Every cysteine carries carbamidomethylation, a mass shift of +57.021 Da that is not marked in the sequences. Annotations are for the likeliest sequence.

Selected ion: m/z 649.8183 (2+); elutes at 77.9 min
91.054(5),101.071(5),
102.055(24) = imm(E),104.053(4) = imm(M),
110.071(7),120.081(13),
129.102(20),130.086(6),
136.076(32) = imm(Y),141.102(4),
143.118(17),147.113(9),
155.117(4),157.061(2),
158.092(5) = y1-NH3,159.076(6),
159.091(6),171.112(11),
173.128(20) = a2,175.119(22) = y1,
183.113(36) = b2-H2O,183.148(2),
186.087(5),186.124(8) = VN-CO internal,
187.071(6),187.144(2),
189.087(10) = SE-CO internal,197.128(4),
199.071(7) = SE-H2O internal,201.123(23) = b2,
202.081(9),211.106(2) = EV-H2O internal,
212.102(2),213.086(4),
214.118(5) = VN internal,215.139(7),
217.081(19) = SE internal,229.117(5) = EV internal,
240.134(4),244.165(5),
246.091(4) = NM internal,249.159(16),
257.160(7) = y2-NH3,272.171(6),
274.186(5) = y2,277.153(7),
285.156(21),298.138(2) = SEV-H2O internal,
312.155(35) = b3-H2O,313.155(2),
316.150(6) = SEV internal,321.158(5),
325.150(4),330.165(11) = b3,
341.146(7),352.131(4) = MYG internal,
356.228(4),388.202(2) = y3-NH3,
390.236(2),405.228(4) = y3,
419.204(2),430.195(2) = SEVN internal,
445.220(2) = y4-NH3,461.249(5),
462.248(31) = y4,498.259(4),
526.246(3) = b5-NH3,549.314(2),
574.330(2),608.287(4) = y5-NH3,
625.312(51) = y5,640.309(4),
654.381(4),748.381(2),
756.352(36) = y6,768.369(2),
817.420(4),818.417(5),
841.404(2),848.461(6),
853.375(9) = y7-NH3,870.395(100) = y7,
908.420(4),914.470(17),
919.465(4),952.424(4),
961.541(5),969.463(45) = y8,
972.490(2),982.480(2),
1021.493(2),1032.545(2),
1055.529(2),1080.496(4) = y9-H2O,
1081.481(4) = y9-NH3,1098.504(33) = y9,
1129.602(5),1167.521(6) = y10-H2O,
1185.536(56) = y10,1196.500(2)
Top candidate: ISEVNMYGMVR
Assignment confidence: 99%
Close rivals: n/a
PTMs: none; Calculated monoisotopic mass: 1297.6159 Da; Error: +4.7 ppm; Intensity explained: 67%; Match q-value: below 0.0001

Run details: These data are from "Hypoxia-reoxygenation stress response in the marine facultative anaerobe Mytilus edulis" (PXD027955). Biological source: Mytilus edulis. Experimental condition: material: digestive gland mitochondria; extract: phosphoprotein enrichment; treatment: hypoxia-reoxygenation (10 min anoxia, 15 min reoxygenation). The digestion used trypsin. The mass spectrometer used for acquisition was Q Exactive.